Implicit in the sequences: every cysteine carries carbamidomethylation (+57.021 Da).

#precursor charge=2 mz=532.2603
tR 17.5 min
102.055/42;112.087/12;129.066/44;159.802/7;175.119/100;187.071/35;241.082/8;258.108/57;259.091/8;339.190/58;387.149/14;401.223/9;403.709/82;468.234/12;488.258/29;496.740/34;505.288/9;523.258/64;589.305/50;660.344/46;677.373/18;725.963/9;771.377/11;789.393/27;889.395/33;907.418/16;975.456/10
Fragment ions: 102.055 is Imm-E | 112.087 is Imm-R-NH3 | 129.066 is b2 | 175.119 is y1 | 187.071 is internal GE | 241.082 is internal EE-H2O | 258.108 is b3 | 259.091 is internal EE | 339.190 is y6^2+ | 387.149 is b4 | 401.223 is y3-NH3 | 403.709 is y7^2+ | 468.234 is y8^2+ | 488.258 is y4-NH3 | 496.740 is y9^2+ | 505.288 is y4 | 523.258 is prec-H2O^2+ | 589.305 is y5-NH3 | 660.344 is y6-NH3 | 677.373 is y6 | 789.393 is y7-NH3 | 889.395 is b9 | 975.456 is y9-NH3
Best candidate: AGEEATSSRR
Probability correct: 0.99
Modifications: none | Formula: C40H70N16O18 | Theoretical neutral mass: 1062.5054 Da | Error: +0.6 ppm | Explained intensity: 95% | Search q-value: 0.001 | Protein match: Rho GTPase-activating protein 18 (ARHGAP18, Q8N392) | Neutral mass: 1062.506 Da | Order not shown by the fragments: A5-T6, S7-R9

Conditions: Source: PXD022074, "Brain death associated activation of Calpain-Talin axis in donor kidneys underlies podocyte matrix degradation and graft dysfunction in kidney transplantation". The sample was prepared from Homo sapiens. Sample details: run type: fraction series; material: kidney cortex biopsy, pooled; fraction: gel slice 09. The digestion used trypsin. The experiment used Q Exactive HF as its mass spectrometer.